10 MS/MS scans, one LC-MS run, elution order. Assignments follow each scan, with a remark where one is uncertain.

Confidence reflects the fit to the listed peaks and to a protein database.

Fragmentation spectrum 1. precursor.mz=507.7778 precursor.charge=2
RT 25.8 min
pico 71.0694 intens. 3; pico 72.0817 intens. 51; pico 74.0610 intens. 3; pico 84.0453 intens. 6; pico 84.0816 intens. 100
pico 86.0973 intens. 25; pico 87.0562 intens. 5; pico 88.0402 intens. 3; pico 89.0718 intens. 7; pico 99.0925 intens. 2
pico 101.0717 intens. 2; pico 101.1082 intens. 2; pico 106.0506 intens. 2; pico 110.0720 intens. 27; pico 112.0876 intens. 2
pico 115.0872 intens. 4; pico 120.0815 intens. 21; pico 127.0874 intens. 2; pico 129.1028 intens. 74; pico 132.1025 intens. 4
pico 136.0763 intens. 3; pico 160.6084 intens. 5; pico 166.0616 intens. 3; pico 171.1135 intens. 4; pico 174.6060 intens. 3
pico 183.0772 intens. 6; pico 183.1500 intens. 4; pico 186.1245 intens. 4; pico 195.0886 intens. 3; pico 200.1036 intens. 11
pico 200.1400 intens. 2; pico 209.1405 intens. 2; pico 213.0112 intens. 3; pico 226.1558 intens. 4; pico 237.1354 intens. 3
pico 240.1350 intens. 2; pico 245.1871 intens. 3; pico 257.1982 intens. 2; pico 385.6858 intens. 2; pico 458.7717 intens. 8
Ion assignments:
ion	m/z
y1 +L	132.1025
y2 +I	245.1871
b2 +AQ	200.1036
b7(2+)	385.6858
b2-17	183.0772
immonium T	74.0610
immonium Q-17	84.0453
immonium K-17	84.0816
immonium L/I	86.0973
immonium Q	101.0717
immonium K	101.1082
immonium H	110.0720
Top candidate: AQM(ox)GHTKIL
Match probability: 45%
Close rivals: something else (55%)
Neutral mass: 1013.541 Da

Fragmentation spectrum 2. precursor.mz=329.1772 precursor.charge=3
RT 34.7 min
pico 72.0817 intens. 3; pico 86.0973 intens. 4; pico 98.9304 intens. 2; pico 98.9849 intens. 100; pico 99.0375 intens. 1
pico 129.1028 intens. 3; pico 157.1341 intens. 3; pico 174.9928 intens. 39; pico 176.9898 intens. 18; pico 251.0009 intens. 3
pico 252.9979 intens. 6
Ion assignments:
ion	m/z
a2	157.1341
immonium V	72.0817
immonium L/I	86.0973
Top candidate: ALM(ox)DHGVKV
Match probability: 60%
Close rivals: something else (40%)
Neutral mass: 984.510 Da

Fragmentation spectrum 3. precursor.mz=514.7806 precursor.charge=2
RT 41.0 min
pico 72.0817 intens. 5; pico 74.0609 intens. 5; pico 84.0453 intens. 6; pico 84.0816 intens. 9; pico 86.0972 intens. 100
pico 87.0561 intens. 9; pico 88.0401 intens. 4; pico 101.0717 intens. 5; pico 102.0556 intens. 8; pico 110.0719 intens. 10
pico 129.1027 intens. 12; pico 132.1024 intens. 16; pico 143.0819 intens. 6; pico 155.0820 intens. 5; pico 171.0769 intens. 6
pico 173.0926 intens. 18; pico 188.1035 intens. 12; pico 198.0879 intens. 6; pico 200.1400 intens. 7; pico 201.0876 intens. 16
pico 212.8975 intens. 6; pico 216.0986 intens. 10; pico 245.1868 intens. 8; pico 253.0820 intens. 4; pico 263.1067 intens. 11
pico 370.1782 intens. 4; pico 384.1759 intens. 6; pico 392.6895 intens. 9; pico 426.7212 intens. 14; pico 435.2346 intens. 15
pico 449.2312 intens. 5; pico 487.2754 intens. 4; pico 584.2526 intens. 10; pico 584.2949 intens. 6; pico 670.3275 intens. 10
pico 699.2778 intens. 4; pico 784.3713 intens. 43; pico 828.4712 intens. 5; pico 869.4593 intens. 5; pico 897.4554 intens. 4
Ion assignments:
ion	m/z
y1 +L	132.1024
y2 +L	245.1868
y7	828.4712
b2 +AE	201.0876
b6	670.3275
b7 +N	784.3713
b7(2+)	392.6895
b8 +L	897.4554
b8(2+)	449.2312
b7-17(2+)	384.1759
a2	173.0926
a8	869.4593
immonium E-18	84.0453
immonium L/I	86.0972
immonium N	87.0561
immonium Q	101.0717
immonium E	102.0556
Top candidate: AEQRGQNLL
Match probability: 99%
Molecular formula: C42H73N15O15 | Calculated monoisotopic mass: 1027.5411 Da | Precursor error: +5.4 ppm | Cleavages seen: 4 of 8 | Taxon: Homo sapiens | Neutral mass: 1027.547 Da

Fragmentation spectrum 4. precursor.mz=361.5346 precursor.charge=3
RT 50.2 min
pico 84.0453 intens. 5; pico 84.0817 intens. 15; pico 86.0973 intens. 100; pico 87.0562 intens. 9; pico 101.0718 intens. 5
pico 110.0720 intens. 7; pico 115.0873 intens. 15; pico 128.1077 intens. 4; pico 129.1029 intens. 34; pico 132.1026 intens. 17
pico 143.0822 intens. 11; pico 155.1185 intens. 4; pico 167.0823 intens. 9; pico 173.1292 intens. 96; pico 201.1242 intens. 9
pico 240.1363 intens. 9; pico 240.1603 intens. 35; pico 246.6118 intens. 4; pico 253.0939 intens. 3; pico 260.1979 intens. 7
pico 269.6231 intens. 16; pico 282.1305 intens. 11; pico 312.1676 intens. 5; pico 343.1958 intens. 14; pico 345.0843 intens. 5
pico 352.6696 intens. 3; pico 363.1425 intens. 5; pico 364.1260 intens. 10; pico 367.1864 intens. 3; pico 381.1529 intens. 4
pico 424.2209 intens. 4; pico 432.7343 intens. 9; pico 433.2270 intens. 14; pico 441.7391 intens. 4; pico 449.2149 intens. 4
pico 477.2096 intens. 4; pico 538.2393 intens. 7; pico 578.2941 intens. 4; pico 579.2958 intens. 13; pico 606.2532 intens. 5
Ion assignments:
ion	m/z
y1 +I	132.1026
y2 +K	260.1979
y7(2+)	441.7391
b2 +SL	201.1242
y7-18(2+)	432.7343
y7-17(2+)	433.2270
b5-18(2+)	282.1305
a2	173.1292
int(DH)	253.0939
int(QDH)	381.1529
immonium E-18	84.0453
immonium K-17	84.0817
immonium L/I	86.0973
immonium Q	101.0718
immonium H	110.0720
Top candidate: SLQDHIEKI
Match probability: 90%
Molecular formula: C47H79N13O16 | Calculated monoisotopic mass: 1081.5768 Da | Precursor error: +4.8 ppm | Cleavages seen: 3 of 8 | Taxon: Homo sapiens | Neutral mass: 1081.582 Da

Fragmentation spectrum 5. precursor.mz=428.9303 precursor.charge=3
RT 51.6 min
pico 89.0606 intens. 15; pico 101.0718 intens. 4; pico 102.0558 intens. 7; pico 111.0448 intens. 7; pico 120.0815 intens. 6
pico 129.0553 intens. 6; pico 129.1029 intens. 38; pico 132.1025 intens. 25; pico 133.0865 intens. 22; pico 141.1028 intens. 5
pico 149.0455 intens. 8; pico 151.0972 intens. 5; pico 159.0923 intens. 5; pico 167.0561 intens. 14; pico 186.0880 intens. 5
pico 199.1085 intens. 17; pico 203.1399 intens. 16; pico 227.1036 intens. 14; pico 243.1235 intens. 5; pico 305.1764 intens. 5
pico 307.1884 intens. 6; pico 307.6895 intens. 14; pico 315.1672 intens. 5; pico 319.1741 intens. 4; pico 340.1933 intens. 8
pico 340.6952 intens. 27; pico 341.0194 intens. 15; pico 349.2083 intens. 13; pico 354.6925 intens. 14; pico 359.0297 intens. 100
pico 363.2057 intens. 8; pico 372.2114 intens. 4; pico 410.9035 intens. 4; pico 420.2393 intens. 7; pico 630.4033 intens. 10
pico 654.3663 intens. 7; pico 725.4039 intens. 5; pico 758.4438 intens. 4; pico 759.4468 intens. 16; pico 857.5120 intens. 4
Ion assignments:
ion	m/z
y8	857.5120
b5	654.3663
b6 +A	725.4039
b6(2+)	363.2057
y7-17(2+)	372.2114
b5-17(2+)	319.1741
b6-17(2+)	354.6925
immonium E	102.0558
immonium W	159.0923
Top candidate: KLWPEASKVKV
Match probability: 90%
Molecular formula: C61H101N15O15 | Calculated monoisotopic mass: 1283.7602 Da | Precursor error: +6.9 ppm | Cleavages seen: 3 of 10 | Taxon: Homo sapiens | Neutral mass: 1283.769 Da

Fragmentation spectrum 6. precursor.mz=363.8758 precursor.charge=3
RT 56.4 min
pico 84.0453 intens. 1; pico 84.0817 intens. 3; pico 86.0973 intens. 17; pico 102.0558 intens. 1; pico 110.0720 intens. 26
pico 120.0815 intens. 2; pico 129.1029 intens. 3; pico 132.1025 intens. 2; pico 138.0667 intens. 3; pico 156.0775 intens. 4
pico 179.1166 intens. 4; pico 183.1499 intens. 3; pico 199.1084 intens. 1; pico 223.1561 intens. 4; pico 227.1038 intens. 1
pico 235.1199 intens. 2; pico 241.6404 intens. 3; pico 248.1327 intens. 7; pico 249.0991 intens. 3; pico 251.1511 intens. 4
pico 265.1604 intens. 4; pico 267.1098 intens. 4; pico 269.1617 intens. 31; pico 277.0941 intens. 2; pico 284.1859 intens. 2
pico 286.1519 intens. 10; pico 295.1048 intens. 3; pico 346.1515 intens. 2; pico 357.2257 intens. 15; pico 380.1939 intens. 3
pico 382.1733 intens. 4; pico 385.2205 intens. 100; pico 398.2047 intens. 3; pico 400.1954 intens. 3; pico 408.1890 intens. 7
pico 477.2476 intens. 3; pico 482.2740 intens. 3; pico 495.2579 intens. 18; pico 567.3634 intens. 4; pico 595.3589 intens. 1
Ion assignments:
ion	m/z
y1 +I	132.1025
y2 +H	269.1617
y3 +E	398.2047
y4 +P	495.2579
y4(2+)	248.1327
b2 +RE	286.1519
b3 +V	385.2205
b4 +P	482.2740
b4(2+)	241.6404
b5 +I	595.3589
y2-18	251.1511
y3-18	380.1939
y4-18	477.2476
a3	357.2257
a5	567.3634
int(PE-28)	199.1084
int(PE)	227.1038
int(EH-18)	249.0991
int(EH)	267.1098
immonium E-18	84.0453
immonium L/I	86.0973
immonium E	102.0558
immonium H	110.0720
Top candidate: REVPIPEHI
Match probability: 99%
Molecular formula: C49H80N14O14 | Calculated monoisotopic mass: 1088.5978 Da | Precursor error: +7.1 ppm | Cleavages seen: 7 of 8 | Taxon: Homo sapiens | Neutral mass: 1088.606 Da

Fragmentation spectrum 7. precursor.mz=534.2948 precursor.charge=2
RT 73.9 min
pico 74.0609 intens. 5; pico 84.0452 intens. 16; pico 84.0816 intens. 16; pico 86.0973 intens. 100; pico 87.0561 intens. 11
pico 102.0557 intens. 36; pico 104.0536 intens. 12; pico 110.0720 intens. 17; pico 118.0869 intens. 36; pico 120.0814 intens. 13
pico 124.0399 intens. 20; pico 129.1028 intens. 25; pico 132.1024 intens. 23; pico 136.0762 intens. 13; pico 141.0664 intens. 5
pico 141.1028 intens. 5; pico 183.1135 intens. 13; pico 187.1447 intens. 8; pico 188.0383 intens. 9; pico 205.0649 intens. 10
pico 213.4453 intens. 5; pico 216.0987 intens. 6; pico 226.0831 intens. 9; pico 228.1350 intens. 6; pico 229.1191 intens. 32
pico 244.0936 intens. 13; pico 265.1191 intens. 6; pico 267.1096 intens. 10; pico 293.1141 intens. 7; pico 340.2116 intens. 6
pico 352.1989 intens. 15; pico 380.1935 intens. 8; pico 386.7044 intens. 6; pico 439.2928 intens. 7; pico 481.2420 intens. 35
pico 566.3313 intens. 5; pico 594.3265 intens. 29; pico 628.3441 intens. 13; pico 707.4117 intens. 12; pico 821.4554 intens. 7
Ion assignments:
ion	m/z
y1 +V	118.0869
b3 +TLH	352.1989
b4 +E	481.2420
b5 +I	594.3265
b6 +L	707.4117
b7 +N	821.4554
y2-18	229.1191
a1	74.0609
a2	187.1447
a5	566.3313
int(NE-28)	216.0987
int(NE-18)	226.0831
int(LN)	228.1350
int(NE)	244.0936
int(HE)	267.1096
int(LHE)	380.1935
immonium E-18	84.0452
immonium L/I	86.0973
immonium N	87.0561
immonium E	102.0557
immonium H	110.0720
Top candidate: TLHEILNEV
Match probability: 99%
Molecular formula: C47H78N12O16 | Calculated monoisotopic mass: 1066.5659 Da | Precursor error: +8.6 ppm | Cleavages seen: 6 of 8 | Taxon: Homo sapiens | Neutral mass: 1066.575 Da

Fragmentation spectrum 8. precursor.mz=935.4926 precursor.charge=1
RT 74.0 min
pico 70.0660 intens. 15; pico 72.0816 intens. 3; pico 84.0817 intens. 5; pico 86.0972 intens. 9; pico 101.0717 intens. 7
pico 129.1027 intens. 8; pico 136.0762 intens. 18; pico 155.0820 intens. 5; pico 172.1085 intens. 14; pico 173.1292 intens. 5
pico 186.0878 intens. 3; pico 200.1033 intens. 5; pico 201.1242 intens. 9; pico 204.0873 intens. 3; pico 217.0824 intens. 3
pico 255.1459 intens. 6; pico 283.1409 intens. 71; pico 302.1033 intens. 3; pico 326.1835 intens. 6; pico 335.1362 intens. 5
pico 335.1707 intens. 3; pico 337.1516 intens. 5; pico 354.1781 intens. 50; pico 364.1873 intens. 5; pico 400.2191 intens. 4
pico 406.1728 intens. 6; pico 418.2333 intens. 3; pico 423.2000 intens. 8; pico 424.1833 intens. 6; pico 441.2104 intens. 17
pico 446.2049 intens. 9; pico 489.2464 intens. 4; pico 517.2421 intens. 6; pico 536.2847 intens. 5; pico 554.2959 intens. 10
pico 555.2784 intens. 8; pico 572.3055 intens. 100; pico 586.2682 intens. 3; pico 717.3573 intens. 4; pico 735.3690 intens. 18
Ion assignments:
ion	m/z
y4	418.2333
y6 +PG	572.3055
y7 +Y	735.3690
b2 +SI	201.1242
b3 +Y	364.1873
b7	717.3573
y4-18	400.2191
y6-18	554.2959
y6-17	555.2784
a2	173.1292
int(PG)	155.0820
int(QA-28)	172.1085
int(GQ)	186.0878
int(QA)	200.1033
int(PGQ)	283.1409
int(PGQA)	354.1781
int(PGQAS)	441.2104
int(YPGQ)	446.2049
immonium P	70.0660
immonium L/I	86.0972
immonium Q	101.0717
immonium Y	136.0762
Top candidate: SIYPGQASL
Match probability: 99%
Molecular formula: C42H66N10O14 | Calculated monoisotopic mass: 934.4760 Da | Precursor error: +10.0 ppm | Cleavages seen: 4 of 8 | Taxon: Homo sapiens | Neutral mass: 934.485 Da

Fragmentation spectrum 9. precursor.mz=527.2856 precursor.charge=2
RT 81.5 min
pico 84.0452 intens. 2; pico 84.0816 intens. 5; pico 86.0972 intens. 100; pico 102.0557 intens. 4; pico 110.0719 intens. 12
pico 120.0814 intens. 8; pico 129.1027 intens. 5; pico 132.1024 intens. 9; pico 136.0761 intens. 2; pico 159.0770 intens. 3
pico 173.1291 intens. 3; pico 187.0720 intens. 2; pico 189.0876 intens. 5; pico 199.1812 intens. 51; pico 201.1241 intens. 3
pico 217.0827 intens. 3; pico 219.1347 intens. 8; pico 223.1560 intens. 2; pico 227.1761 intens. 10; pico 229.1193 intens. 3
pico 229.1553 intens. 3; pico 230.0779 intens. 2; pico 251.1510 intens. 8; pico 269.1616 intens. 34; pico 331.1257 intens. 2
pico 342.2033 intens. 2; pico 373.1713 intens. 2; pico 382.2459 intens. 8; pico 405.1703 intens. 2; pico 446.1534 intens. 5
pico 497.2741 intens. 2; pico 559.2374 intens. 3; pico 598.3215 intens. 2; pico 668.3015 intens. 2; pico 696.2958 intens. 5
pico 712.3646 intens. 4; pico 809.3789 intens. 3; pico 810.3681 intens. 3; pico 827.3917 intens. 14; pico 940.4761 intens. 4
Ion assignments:
ion	m/z
y1 +L	132.1024
y2 +H	269.1616
y3 +I	382.2459
y4 +D	497.2741
y5 +T	598.3215
y6 +N	712.3646
y7 +D	827.3917
y8 +L	940.4761
b2 +LL	227.1761
b3 +D	342.2033
y2-18	251.1510
y7-18	809.3789
y7-17	810.3681
a2	199.1812
int(TD-28)	189.0876
int(LD-28)	201.1241
int(TD)	217.0827
int(LD)	229.1193
int(DN)	230.0779
int(DNT)	331.1257
int(DNTD)	446.1534
immonium L/I	86.0972
immonium H	110.0719
Top candidate: LLDNTDIHL
Match probability: 99%
Molecular formula: C46H76N12O16 | Calculated monoisotopic mass: 1052.5502 Da | Precursor error: +6.1 ppm | Cleavages seen: 8 of 8 | Taxon: Homo sapiens | Neutral mass: 1052.557 Da

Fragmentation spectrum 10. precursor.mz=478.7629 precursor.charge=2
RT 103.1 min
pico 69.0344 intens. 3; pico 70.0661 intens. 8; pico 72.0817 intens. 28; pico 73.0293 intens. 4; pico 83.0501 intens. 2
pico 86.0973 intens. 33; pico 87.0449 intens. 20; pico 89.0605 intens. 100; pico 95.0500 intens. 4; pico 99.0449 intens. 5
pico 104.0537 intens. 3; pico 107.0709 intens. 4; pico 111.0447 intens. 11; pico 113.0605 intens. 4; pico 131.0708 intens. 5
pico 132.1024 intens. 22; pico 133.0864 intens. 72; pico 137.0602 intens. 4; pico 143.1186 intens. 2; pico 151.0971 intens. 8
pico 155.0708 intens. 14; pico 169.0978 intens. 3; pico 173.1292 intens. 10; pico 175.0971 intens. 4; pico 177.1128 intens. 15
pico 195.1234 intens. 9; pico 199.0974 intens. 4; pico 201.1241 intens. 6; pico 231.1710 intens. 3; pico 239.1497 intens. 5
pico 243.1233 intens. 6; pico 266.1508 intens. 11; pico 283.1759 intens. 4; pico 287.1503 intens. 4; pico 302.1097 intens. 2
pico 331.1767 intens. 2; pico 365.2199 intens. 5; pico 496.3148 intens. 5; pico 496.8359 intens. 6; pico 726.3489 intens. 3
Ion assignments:
ion	m/z
y1 +L	132.1024
y2 +V	231.1710
y5 +PPA	496.3148
b2 +SL	201.1241
b7	726.3489
a2	173.1292
int(PPA)	266.1508
int(PPAV)	365.2199
immonium P	70.0661
immonium V	72.0817
immonium L/I	86.0973
immonium M	104.0537
Top candidate: SLMEPPAVL
Match probability: 98%
Molecular formula: C43H73N9O13S | Calculated monoisotopic mass: 955.5049 Da | Precursor error: +6.7 ppm | Cleavages seen: 4 of 8 | Taxon: Homo sapiens | Neutral mass: 955.511 Da

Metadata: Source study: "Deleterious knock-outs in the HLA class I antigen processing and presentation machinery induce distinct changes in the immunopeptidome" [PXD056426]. The sample originates from Homo sapiens. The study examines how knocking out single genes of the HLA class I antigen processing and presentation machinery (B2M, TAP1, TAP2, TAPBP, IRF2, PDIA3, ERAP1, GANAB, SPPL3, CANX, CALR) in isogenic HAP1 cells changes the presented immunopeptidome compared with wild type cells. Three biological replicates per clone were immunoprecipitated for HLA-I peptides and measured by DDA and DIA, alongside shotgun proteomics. HLA-I complexes immunoprecipitated with cross-linked W6/32 antibody from 10^8 cells, C18 desalting, iRT spike-in; Easy-nLC 1200 with 450 mm C18 column, 120 min gradient, Q Exactive HF-X, DDA Top20 and DIA. Sample conditions: strain: HAP1; material: cultured cells; extract: HLA class I immunopeptides (W6/32 immunoprecipitation). Protease digestion: not performed. These are HCD spectra.